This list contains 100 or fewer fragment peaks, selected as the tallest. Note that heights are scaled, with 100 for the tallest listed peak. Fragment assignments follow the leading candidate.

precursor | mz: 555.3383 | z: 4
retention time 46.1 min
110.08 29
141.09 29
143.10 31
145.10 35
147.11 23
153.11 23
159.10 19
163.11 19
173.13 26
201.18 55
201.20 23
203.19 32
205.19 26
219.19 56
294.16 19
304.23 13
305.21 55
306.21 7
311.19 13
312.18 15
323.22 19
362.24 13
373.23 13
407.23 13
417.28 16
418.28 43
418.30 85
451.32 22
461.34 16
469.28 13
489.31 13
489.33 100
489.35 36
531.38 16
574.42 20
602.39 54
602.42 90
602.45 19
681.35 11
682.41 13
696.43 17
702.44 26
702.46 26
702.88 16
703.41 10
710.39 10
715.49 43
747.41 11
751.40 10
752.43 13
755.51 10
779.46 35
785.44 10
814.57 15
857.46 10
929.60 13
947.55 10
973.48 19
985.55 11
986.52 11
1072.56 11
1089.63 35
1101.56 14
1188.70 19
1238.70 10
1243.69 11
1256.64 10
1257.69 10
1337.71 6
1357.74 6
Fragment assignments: y_1 451.32; y_4 682.41; y_5 779.46; y_8 1089.63; y_9 1188.70; y_12(2+) 752.43; b_1 418.30; b_2 489.33; b_3 602.42; b_5 814.57; b_6 929.60; a_2 461.34; tag ion 305.21
First choice: [+304.2054]-LALLVDTVGPRPSGSK[+304.2054]
ID confidence: firm
Mods: an iTRAQ 8-plex tag on the N-terminus and an iTRAQ 8-plex tag on K16
Molecular formula: C85[13C]14H172N26[15N]2O28
Monoisotopic mass: 2217.3306 Da
Matched intensity: 31%
Backbone bonds with an ion: 11 of 15
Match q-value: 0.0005
Source protein: Carboxypeptidase Q (CPQ, A0ABI7ZG94)
Taxon: Felis catus
Observed mass: 2217.324 Da

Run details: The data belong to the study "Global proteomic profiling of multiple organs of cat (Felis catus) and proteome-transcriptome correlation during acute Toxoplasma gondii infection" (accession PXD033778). Sample source (organism): Felis catus. Digestion protease: trypsin. The instrument used was TripleTOF 5600.